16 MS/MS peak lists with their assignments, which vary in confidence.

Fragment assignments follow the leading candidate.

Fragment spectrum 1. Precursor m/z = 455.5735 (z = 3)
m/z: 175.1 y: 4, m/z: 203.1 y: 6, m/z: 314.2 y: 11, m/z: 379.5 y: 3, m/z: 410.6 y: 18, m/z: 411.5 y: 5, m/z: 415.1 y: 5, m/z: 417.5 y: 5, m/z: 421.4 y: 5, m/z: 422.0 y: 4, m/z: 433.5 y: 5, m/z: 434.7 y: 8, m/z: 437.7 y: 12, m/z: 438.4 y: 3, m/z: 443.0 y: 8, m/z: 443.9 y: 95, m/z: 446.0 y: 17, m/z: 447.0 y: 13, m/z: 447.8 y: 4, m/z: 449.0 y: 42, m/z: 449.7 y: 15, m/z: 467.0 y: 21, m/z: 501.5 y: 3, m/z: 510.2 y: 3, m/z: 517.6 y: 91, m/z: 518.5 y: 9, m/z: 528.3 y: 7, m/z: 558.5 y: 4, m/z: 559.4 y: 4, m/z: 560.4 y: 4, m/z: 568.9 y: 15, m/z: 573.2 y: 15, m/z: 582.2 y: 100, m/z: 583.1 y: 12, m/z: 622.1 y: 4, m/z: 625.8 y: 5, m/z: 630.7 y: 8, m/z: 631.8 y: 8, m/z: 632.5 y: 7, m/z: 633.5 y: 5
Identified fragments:
- 582.2: y11++
- 517.6: y10++
- 467.0: y9++
- 410.6: y8++ or b8-H2O++
- 449.7: precursor-H2O+++
- 314.2: b3-H2O+
- 203.1: b2+
- 415.1: b4-H2O+
- 175.1: a2+
Proposed peptide: DSETLSFGGKPVK [almost certain]
Calculated monoisotopic mass: 1363.6983 Da
Precursor neutral mass: 1363.699 Da

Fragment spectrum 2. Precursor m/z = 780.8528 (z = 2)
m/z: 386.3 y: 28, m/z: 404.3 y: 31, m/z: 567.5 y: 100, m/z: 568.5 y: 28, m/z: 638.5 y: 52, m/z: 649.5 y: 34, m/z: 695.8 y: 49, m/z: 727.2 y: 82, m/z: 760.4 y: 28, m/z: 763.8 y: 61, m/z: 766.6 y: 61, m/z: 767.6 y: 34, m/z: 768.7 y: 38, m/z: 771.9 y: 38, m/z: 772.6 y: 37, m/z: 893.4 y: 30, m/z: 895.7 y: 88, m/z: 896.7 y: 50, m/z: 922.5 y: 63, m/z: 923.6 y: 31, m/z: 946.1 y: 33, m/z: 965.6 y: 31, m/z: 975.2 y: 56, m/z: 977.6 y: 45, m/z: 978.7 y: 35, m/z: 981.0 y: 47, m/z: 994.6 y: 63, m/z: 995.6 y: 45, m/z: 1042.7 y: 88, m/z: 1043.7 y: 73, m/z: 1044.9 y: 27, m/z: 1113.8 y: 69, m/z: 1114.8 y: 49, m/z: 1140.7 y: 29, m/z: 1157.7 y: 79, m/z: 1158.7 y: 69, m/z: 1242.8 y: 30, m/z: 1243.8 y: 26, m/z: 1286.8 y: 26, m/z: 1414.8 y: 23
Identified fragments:
- 567.5: y4+
- 1042.7: y8+
- 895.7: y7+
- 1157.7: b10+
- 1043.7: y8+ iso1
- 1158.7: b10+ iso1
- 1113.8: y9+
- 994.6: b9+
- 766.6: y6+
- 638.5: y5+
- 896.7: y7+ iso1
- 695.8: y11++
- 1114.8: y9+ iso1
- 995.6: b9+ iso1
- 771.9: precursor-H2O++
- 767.6: y6+ iso1
- 404.3: y3+
- 1242.8: y10+
- 1140.7: b10-NH3+
- 386.3: y3-H2O+
- 568.5: y4+ iso1
- 1243.8: y10+ iso1
- 1286.8: b11+
- 1414.8: b12+
Proposed peptide: GNFEAFEQAYEQK [almost certain]
Calculated monoisotopic mass: 1559.6892 Da
Precursor neutral mass: 1559.691 Da

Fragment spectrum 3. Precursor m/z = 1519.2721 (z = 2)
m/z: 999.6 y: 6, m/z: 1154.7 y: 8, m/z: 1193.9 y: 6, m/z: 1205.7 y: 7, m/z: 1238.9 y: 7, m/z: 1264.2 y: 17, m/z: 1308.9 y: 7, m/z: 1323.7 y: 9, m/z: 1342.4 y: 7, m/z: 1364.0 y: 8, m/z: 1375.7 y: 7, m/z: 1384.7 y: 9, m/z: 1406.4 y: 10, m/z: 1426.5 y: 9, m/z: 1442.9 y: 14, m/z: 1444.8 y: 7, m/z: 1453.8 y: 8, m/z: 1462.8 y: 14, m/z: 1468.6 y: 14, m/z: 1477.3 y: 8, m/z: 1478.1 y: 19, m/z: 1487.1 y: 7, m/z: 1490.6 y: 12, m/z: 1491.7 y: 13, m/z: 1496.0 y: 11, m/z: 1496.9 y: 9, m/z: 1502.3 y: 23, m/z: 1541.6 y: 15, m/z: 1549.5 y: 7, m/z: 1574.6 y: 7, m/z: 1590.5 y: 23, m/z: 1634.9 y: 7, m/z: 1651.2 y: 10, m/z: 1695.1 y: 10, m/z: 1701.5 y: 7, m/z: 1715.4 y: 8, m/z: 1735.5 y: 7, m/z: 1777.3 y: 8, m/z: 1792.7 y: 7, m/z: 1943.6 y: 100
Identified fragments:
- 1477.3: y13+
- 1364.0: y12+
- 1777.3: y16+
- 1205.7: y10+
Proposed peptide: NNPQLSYDETVQTAISALQSILLEDFK [about even]
Precursor neutral mass: 3036.530 Da

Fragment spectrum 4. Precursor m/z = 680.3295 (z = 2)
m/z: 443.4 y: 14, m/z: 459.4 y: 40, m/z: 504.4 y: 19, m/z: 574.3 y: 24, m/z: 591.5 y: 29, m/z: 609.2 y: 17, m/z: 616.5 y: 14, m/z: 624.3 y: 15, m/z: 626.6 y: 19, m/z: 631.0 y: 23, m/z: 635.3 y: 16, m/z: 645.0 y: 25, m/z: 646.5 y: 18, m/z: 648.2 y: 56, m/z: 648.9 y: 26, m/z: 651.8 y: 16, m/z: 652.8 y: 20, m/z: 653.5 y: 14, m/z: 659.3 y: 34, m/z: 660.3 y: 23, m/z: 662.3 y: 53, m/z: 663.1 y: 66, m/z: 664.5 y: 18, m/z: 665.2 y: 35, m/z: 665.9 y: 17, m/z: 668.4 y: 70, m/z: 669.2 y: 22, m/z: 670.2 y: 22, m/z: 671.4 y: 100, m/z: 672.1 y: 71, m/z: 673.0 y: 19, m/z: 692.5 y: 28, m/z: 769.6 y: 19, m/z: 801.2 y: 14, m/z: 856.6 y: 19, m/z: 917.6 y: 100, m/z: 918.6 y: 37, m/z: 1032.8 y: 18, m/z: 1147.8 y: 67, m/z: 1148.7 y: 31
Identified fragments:
- 917.6: y8+
- 671.4: precursor-H2O++
- 668.4: b6+
- 1147.8: y10+
- 459.4: y8++
- 918.6: y8+ iso1
- 1148.7: y10+ iso1
- 591.5: y5+
- 692.5: y6+
- 574.3: y10++ or y5-NH3+
- 669.2: b6+ iso1
- 769.6: b7+
- 856.6: b8+
- 504.4: y4+
- 1032.8: y9+
- 624.3: y11++
- 443.4: b4+
Proposed peptide: LVDDPQTSSQNR [almost certain]
Calculated monoisotopic mass: 1358.6426 Da
Precursor neutral mass: 1358.644 Da

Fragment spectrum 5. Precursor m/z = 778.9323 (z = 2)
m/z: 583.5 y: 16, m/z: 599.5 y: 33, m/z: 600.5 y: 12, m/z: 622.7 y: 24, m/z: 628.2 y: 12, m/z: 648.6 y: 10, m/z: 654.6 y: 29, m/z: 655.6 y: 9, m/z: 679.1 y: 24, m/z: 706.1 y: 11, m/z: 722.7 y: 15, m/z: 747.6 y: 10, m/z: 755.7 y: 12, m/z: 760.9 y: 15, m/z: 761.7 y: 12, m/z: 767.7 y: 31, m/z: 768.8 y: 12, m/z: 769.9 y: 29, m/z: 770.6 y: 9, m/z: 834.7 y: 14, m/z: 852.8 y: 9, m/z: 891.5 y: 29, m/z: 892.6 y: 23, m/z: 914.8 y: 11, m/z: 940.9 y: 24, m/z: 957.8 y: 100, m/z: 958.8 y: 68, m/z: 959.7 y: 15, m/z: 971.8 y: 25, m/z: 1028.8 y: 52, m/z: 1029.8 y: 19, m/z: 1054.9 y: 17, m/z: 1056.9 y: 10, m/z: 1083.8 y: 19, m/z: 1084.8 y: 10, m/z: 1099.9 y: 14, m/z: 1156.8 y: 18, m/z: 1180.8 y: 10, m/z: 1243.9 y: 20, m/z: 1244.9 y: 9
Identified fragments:
- 1028.8: y10+
- 767.7: y7+
- 654.6: y6+
- 971.8: y9+
- 679.1: y14++
- 622.7: y13++
- 1243.9: y13+
- 1029.8: y10+ iso1
- 1156.8: y12+
- 583.5: y5+
- 722.7: y15++
- 1099.9: y11+
- 768.8: y7+ iso1
- 914.8: y8+
- 1180.8: b13-H2O+
- 655.6: y6+ iso1
- 1244.9: y13+ iso1
Proposed peptide: ISISGAGGFIASHIAR [almost certain]
Calculated monoisotopic mass: 1555.8471 Da
Precursor neutral mass: 1555.850 Da

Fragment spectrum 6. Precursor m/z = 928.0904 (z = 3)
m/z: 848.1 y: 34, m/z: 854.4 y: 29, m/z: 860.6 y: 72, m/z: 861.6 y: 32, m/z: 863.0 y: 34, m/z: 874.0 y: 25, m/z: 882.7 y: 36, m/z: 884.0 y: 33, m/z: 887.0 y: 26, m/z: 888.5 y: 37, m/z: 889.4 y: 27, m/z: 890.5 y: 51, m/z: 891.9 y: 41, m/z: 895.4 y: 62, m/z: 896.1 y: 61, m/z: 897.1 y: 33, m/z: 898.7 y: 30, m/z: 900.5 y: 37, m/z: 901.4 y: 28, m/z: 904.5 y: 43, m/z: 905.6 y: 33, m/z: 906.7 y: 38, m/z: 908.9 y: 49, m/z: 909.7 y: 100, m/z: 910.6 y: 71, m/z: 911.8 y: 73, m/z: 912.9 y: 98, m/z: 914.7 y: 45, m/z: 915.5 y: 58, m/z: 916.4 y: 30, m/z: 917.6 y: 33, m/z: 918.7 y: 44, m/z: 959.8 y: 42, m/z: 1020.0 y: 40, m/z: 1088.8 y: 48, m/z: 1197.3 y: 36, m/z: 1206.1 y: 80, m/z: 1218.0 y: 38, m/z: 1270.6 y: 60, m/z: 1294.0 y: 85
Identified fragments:
- 1294.0: y25++
- 860.6: y8+
- 1270.6: b25++
- 1088.8: y10+
- 959.8: y9+
- 1218.0: y11+
- 848.1: b17++
- 861.6: y8+ iso1
Proposed peptide: VPPNKAEGAGGEAEEEEEVDDTGVEPK [about even]
Precursor neutral mass: 2781.249 Da

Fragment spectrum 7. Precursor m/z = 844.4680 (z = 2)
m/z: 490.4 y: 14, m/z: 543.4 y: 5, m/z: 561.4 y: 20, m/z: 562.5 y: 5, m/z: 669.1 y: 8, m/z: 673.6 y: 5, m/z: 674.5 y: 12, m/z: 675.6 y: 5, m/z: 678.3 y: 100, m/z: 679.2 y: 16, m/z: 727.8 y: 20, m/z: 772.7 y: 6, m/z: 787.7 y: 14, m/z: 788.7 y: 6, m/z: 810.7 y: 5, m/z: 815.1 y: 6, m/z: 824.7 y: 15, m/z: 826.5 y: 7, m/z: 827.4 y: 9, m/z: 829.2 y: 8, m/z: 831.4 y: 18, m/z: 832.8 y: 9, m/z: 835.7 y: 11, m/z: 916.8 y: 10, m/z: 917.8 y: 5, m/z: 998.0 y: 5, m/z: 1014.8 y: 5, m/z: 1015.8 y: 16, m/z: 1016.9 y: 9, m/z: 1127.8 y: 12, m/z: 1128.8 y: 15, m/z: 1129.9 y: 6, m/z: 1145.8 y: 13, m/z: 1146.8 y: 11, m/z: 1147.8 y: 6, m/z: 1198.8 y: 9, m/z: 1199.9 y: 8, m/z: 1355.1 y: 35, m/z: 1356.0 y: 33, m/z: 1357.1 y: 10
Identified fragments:
- 678.3: y12++
- 1355.1: y12+
- 1356.0: y12+ iso1
- 561.4: y5+
- 727.8: y13++
- 1015.8: y9+
- 1128.8: y10+
- 787.7: y7+
- 490.4: y4+
- 1127.8: b10+
- 674.5: y6+
- 835.7: precursor-H2O++
- 916.8: y8+
- 1198.8: b11+
- 1016.9: y9+ iso1
- 669.1: y12-H2O++
- 1199.9: b11+ iso1
- 1129.9: y10+ iso1
- 788.7: y7+ iso1
- 772.7: b7+
- 1014.8: b9+
- 675.6: y6+ iso1
- 673.6: b6+
- 562.5: y5+ iso1
- 917.8: y8+ iso1
Proposed peptide: SFVPEIVELLADSIR [almost certain]
Calculated monoisotopic mass: 1686.9192 Da
Precursor neutral mass: 1686.921 Da

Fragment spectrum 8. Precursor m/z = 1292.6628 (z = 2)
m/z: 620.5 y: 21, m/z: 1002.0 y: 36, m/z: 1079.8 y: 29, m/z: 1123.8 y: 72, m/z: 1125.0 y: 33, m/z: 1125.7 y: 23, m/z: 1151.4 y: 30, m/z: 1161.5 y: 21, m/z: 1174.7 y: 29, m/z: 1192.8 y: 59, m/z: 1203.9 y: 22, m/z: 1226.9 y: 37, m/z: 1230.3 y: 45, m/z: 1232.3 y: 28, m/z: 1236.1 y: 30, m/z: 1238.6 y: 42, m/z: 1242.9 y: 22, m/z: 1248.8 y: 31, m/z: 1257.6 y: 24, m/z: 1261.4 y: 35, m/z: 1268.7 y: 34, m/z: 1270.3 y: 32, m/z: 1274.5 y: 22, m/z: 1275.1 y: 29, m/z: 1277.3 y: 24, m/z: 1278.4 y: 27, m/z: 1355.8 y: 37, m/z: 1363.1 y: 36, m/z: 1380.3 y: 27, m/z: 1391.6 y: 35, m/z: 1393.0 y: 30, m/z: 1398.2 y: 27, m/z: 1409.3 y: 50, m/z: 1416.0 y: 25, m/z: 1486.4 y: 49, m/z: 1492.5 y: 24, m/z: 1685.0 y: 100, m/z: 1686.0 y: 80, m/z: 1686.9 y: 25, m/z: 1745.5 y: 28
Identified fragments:
- 1192.8: y9+
- 1363.1: y11+
- 1393.0: b12+
- 1174.7: y9-H2O+
- 1079.8: y8+
- 620.5: y4+
Proposed peptide: YFLTNLDQNLAVIMQTVYFYK [about even]; or EM[+15.9949]ANKPSASQTAGTAGHISEALIRK [less likely]
The fragments do not clearly separate these candidates.
Precursor neutral mass: 2583.311 Da

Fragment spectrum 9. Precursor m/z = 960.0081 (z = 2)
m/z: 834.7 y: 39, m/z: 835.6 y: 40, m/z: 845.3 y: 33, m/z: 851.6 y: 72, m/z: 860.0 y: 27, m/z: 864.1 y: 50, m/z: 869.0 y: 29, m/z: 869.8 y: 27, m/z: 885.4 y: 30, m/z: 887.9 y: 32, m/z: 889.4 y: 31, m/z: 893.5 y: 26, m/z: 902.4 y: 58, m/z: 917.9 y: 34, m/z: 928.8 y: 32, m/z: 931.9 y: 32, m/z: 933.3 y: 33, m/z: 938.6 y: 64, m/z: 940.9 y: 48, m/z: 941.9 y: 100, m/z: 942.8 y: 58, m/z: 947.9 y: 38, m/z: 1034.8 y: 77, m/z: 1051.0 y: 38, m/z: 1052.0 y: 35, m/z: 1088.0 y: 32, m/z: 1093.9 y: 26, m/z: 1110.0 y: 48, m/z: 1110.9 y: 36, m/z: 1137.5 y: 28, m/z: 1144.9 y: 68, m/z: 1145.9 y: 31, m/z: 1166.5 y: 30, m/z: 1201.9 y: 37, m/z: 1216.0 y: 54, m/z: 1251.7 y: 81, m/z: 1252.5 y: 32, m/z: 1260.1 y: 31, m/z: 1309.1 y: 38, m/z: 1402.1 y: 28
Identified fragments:
- 1144.9: y10+
- 1216.0: y11+
- 1088.0: y9+
- 1402.1: y13+
Proposed peptide: FAGEISVAGLEAWIAAWK [highly likely]
Calculated monoisotopic mass: 1917.9989 Da
Precursor neutral mass: 1918.002 Da

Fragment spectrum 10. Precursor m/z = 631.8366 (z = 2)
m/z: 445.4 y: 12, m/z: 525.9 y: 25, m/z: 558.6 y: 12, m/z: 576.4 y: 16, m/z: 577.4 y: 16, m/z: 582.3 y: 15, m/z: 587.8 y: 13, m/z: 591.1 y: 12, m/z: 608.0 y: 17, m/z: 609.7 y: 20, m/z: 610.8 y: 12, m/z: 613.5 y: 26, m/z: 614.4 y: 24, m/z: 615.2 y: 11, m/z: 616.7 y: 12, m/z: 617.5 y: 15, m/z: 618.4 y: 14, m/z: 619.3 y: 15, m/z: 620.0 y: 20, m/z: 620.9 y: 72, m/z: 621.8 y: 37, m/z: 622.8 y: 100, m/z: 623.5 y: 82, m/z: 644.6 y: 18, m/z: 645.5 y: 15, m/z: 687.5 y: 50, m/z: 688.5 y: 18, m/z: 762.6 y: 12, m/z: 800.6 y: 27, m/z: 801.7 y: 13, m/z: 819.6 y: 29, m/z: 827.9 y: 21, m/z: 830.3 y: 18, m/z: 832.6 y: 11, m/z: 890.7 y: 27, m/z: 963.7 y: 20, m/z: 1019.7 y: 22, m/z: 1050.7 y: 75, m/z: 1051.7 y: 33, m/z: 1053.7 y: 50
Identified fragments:
- 622.8: precursor-H2O++
- 1050.7: y9+
- 687.5: y6+
- 1051.7: y9+ iso1
- 890.7: b8+
- 800.6: y7+
- 613.5: y5-NH3+
- 525.9: y9++
- 1019.7: b9+
- 963.7: y8+
- 688.5: y6+ iso1
- 576.4: b5+
- 801.7: y7+ iso1
- 445.4: b4-H2O+
- 558.6: b5-H2O+
Proposed peptide: VLSYLGQEEPK [almost certain]
Calculated monoisotopic mass: 1261.6554 Da
Precursor neutral mass: 1261.659 Da

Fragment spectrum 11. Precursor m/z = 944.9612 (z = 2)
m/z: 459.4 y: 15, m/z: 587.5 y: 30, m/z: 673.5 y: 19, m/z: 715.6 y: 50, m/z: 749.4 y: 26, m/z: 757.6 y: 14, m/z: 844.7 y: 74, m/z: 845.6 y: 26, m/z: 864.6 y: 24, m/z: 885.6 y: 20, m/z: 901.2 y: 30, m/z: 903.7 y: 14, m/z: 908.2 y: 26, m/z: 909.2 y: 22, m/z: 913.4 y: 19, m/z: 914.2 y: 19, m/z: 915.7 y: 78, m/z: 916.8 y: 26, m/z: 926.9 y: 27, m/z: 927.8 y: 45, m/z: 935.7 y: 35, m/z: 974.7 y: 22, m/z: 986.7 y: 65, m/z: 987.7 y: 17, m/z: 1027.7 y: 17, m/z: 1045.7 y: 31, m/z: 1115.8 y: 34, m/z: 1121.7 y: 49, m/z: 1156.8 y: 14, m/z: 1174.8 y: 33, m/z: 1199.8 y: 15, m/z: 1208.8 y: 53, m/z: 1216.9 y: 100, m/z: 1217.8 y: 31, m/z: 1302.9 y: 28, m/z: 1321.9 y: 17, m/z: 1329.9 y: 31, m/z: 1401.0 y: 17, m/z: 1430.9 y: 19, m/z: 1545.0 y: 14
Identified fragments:
- 1216.9: y11+
- 915.7: y8+
- 844.7: y7+
- 986.7: y9+
- 715.6: y6+
- 935.7: precursor-H2O++
- 1115.8: y10+
- 1174.8: b11+
- 1217.8: y11+ iso1
- 1045.7: b10+
- 1329.9: y12+
- 587.5: y5+
- 1302.9: b12+
- 916.8: y8+ iso1
- 845.6: y7+ iso1
- 974.7: b9+
- 885.6: b8-H2O+
- 1430.9: b13+
- 673.5: b6+
- 1401.0: y13+
- 1027.7: b10-H2O+
- 987.7: y9+ iso1
- 459.4: y4+
- 1199.8: y11-NH3+
- 757.6: b7-NH3+
- 903.7: b8+
- 1545.0: b14+
- 1156.8: b11-H2O+
Proposed peptide: NSWTAITEAAEQQNGLR [almost certain]
Calculated monoisotopic mass: 1887.9075 Da
Precursor neutral mass: 1887.908 Da

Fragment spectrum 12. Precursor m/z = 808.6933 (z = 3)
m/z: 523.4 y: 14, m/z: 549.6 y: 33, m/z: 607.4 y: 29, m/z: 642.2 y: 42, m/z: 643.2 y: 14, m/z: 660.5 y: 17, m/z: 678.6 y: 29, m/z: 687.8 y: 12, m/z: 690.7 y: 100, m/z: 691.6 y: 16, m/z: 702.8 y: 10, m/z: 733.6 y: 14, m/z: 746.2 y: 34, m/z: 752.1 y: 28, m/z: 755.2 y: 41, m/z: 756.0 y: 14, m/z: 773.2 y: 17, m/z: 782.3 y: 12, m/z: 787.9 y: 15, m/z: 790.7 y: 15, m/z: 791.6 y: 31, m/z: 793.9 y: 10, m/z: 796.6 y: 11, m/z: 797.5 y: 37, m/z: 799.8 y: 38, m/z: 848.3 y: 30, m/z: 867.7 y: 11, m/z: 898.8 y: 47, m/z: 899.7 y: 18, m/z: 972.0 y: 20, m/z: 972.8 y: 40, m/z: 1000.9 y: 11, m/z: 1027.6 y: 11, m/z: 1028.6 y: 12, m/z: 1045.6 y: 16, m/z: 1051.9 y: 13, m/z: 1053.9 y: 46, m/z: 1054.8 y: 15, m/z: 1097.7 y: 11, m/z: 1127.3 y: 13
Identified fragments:
- 690.7: y11++
- 898.8: y14++
- 1053.9: y16++
- 642.2: y10++
- 755.2: y12++
- 549.6: y8++
- 848.3: y13++
- 972.0: y15++
- 523.4: y4+ or b8++
- 1127.3: y17++
- 1097.7: y8+
- 702.8: y16+++
Proposed peptide: GNFYM[+15.9949]TWEPGQPYWQPHNR [almost certain]
Calculated monoisotopic mass: 2423.0542 Da
Precursor neutral mass: 2423.058 Da

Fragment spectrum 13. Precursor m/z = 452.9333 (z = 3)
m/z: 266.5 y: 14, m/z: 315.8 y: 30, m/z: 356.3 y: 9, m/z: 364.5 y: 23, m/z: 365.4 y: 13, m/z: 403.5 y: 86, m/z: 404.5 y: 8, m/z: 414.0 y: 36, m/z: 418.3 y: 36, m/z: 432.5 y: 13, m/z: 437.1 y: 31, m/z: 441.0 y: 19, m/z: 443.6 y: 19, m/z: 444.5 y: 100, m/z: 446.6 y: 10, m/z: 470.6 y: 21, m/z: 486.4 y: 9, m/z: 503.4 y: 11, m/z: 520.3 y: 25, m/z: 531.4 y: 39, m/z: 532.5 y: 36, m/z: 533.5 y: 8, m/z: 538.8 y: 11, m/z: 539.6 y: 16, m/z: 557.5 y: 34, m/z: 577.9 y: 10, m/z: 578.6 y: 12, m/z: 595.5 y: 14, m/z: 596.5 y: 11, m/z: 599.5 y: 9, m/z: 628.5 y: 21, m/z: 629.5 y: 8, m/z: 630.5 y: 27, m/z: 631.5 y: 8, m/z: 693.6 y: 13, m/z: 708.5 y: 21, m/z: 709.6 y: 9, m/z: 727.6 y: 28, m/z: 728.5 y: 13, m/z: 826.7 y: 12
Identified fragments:
- 531.4: y4+
- 414.0: b8++
- 418.3: y3+
- 315.8: y5++
- 727.6: b7+
- 630.5: y5+
- 364.5: b7++
- 470.6: b9++
- 628.5: b6+
- 266.5: y4++
- 728.5: b7+ iso1
- 826.7: b8+
- 631.5: y5+ iso1
- 629.5: b6+ iso1
Proposed peptide: KVGETLVVLDQR [highly likely]
Calculated monoisotopic mass: 1355.7773 Da
Precursor neutral mass: 1355.778 Da

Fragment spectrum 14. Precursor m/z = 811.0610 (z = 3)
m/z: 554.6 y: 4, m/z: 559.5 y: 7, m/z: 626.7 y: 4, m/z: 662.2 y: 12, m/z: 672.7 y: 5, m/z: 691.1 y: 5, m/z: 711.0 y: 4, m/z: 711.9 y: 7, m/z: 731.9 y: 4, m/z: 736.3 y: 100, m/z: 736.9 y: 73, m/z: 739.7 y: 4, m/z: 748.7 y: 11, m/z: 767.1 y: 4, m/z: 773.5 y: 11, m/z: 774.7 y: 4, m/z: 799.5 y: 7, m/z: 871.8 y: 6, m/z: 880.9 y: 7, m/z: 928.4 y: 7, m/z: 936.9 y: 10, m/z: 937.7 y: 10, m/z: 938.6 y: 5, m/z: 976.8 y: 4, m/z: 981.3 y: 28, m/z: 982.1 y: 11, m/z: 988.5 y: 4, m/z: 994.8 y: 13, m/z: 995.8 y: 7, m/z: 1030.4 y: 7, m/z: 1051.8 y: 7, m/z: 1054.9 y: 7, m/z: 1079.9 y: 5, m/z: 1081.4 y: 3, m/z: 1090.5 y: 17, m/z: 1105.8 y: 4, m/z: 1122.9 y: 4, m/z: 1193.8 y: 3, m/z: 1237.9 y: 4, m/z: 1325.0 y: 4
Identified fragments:
- 1090.5: y19++
- 773.5: y6+
- 748.7: b14++
- 936.9: y7+ or b17++
- 1030.4: b18++
- 1054.9: y18++
- 1051.8: y8+
- 559.5: y4+
- 691.1: b13++
- 1079.9: b19++
- 672.7: y5+
- 626.7: b12++
- 1237.9: y10+
- 774.7: y6+ iso1
- 1325.0: y11+
Proposed peptide: DHATFVHLADSGEDYTLWVVR [almost certain]
Calculated monoisotopic mass: 2430.1604 Da
Precursor neutral mass: 2430.161 Da

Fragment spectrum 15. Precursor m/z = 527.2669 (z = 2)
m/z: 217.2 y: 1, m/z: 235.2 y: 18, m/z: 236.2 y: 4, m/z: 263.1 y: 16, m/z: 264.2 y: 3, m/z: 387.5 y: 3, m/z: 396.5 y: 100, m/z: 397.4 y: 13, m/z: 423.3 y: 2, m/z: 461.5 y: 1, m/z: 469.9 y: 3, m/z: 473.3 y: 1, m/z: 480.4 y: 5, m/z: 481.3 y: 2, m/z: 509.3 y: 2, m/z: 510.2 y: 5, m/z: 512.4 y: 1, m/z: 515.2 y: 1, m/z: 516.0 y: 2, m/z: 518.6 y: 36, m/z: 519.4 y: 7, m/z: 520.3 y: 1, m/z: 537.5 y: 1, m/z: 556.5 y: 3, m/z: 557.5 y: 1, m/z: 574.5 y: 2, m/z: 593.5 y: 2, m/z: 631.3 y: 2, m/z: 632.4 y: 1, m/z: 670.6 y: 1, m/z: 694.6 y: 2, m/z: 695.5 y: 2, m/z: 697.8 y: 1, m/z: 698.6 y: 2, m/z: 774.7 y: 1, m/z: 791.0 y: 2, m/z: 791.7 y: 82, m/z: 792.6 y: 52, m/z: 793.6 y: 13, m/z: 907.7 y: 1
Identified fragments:
- 396.5: y7++
- 791.7: y7+
- 792.6: y7+ iso1
- 518.6: precursor-H2O++
- 235.2: a2+
- 263.1: b2+
- 480.4: y4+
- 469.9: y8++
- 556.5: b5-H2O+
- 387.5: y7-H2O++
- 694.6: y6+
- 574.5: b5+
- 481.3: y4+ iso1
- 557.5: b5-H2O+ iso1
Proposed peptide: DFPTIGFEK [almost certain]
Calculated monoisotopic mass: 1052.5179 Da
Precursor neutral mass: 1052.519 Da

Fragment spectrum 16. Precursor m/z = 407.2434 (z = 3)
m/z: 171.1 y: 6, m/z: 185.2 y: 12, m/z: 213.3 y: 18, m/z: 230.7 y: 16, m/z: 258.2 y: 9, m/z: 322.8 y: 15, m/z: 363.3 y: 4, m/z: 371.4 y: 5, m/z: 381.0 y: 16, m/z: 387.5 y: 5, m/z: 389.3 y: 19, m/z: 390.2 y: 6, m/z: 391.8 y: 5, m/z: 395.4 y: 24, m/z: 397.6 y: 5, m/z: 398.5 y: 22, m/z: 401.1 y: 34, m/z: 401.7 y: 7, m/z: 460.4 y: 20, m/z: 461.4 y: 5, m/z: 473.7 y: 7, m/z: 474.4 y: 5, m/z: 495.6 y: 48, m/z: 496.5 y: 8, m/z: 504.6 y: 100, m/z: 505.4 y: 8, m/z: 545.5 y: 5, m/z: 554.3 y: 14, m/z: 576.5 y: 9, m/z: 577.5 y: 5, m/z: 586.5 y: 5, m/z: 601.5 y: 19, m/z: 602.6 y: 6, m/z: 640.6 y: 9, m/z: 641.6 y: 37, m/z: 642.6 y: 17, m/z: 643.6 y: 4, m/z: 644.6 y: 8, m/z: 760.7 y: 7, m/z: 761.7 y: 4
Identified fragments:
- 504.6: y9++
- 495.6: y9-H2O++
- 460.4: y4+
- 213.3: b2+
- 381.0: b7++
- 230.7: y4++
- 322.8: y6++
- 554.3: y10++
- 576.5: b5+
- 644.6: y6+
- 760.7: b7+
- 461.4: y4+ iso1
- 363.3: y3+
- 761.7: b7+ iso1
Proposed peptide: LVLHLPSPTSR [highly likely]
Calculated monoisotopic mass: 1218.7085 Da
Precursor neutral mass: 1218.708 Da

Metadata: Sample organism: Selaginella moellendorffii. Digestion: trypsin. Acquisition was done on Orbitrap Fusion Lumos. Fragment m/z values are accurate only to about 0.5.